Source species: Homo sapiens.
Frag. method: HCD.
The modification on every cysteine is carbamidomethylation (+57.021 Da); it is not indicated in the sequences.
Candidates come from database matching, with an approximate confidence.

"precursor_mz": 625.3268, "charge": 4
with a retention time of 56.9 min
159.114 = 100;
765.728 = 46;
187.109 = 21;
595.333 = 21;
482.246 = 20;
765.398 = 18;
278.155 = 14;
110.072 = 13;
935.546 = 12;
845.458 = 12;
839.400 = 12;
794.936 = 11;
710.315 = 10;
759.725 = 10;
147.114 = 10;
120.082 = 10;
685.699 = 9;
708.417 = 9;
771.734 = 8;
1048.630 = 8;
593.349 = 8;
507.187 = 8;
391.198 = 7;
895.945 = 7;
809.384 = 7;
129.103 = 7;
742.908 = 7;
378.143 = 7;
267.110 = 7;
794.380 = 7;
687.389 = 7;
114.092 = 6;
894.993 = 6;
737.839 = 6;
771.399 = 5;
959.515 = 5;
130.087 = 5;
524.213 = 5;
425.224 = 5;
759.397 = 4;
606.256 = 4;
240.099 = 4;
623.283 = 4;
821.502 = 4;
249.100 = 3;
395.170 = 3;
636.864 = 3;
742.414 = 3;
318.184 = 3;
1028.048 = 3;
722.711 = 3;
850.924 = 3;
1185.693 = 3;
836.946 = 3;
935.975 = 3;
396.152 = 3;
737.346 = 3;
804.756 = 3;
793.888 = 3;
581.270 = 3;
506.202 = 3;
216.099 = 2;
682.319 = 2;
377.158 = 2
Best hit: SVQEHEVTSQTSHLNLLLGFMK, probability 99%
PTMs: none | Theoretical neutral mass: 2497.2635 Da | Mass error: +5.8 ppm | Protein: TNF receptor-associated factor 1 (TRAF1, Q13077) | Position in protein: 103-124 | Order taken from the database: S1-V2, Q3-E4, S9-Q10
Peaks accounted for: 159.114 a2+, 187.109 b2+, 595.333 y5+, 482.246 y4+, 278.155 y2+, 110.072 immonium H, 935.546 y8+, 845.458 y15++, 839.400 b15++, 794.936 y14++, 710.315 b6+, 147.114 y1+, 120.082 immonium F, 685.699 y18+++, 708.417 y6+, 771.734 y20+++ iso1, 1048.630 y9+, 593.349 y10++, 895.945 b16++, 809.384 b7+, 129.103 y1-H2O+, 742.908 y13-NH3++, 378.143 int(EHE-H2O), 267.110 int(EH), 687.389 y12++, 894.993 y16++, 771.399 y20+++, 959.515 y17++, 130.087 y1-NH3+, 524.213 int(QEHE), 425.224 y3+, 821.502 y7+, 249.100 int(EH-H2O), 395.170 int(QEH), 636.864 y11++, 742.414 y13-H2O++, 318.184 int(LGF), 1028.048 y18++, 1185.693 y10+, 836.946 y15-NH3++, 396.152 int(EHE), 581.270 b5+, 216.099 int(SQ), 682.319 a6+, 377.158 int(QEH-H2O)